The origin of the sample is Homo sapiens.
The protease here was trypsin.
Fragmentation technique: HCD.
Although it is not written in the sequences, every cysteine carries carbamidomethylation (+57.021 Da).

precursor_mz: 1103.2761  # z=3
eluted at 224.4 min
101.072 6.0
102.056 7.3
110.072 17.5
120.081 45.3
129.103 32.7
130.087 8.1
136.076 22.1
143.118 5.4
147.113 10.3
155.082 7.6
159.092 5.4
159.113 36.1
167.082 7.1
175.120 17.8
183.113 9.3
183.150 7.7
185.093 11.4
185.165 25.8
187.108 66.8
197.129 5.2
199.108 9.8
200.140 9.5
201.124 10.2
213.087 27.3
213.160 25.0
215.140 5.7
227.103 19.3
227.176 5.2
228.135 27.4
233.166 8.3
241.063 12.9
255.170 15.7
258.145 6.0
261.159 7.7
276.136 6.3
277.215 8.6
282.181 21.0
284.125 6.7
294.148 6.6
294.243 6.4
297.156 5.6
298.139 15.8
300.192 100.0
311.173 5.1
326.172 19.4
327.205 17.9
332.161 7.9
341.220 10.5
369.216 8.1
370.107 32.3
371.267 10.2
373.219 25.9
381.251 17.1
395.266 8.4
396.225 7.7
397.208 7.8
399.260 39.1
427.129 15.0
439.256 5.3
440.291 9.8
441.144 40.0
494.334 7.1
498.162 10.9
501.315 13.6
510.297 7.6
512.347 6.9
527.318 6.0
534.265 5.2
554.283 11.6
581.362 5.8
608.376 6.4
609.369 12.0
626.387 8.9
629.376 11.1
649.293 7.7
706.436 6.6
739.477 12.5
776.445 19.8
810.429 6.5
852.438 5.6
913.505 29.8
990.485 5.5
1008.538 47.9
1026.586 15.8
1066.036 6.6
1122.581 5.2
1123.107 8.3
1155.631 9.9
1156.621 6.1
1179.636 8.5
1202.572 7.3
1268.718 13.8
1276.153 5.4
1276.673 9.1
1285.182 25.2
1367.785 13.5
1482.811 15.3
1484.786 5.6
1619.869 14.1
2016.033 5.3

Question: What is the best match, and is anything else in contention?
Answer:
* SVLVLNIPDILDGPELHDVLEIHFQKPTR (confident)

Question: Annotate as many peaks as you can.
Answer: 175.120: y1 +R, 373.219: y3 +PT, 501.315: y4 +K, 629.376: y5 +Q, 776.445: y6 +F, 913.505: y7 +H, 1026.586: y8 +I, 1155.631: y9 +E, 1268.718: y10 +L, 1367.785: y11 +V, 1482.811: y12 +D, 1619.869: y13 +H, 810.429: y13²⁺, 1008.538: y17²⁺, 1066.036: y18²⁺ +D, 1122.581: y19²⁺ +L, 1285.182: y22²⁺ +PDI, 187.108: b2 +SV, 300.192: b3 +L, 399.260: b4 +V, 512.347: b5 +L, 626.387: b6 +N, 739.477: b7 +I, 1276.153: y22-H2O²⁺, 1276.673: y22-NH3²⁺, 282.181: b3-H2O, 381.251: b4-H2O, 494.334: b5-H2O, 608.376: b6-H2O, 609.369: b6-NH3, 159.113: a2, 371.267: a4, 155.082: int. GP, 185.093: int. PD-CO, 185.165: int. VL-CO, 199.108: int. PT, 200.140: int. LN-CO, 213.087: int. PD, 213.160: int. VL, 227.103: int. PE, 227.176: int. IL, 228.135: int. LN, 276.136: int. FQ, 284.125: int. GPE, 326.172: int. IPD, 327.205: int. VLN, 341.220: int. LNI, 397.208: int. GPEL, 439.256: int. IPDI, 440.291: int. LVLN, 554.283: int. PDILD, 101.072: imm. Q, 102.056: imm. E, 110.072: imm. H, 120.081: imm. F

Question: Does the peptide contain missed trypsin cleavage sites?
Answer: Zero missed sites.

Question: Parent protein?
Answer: Interferon-induced 35 kDa protein (IFI35, P80217), residues 232 to 260.

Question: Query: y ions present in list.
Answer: y1, y3, y4, y5, y6, y7, y8, y9, y10, y11, y12, y13, y17, y18, y19 and y22.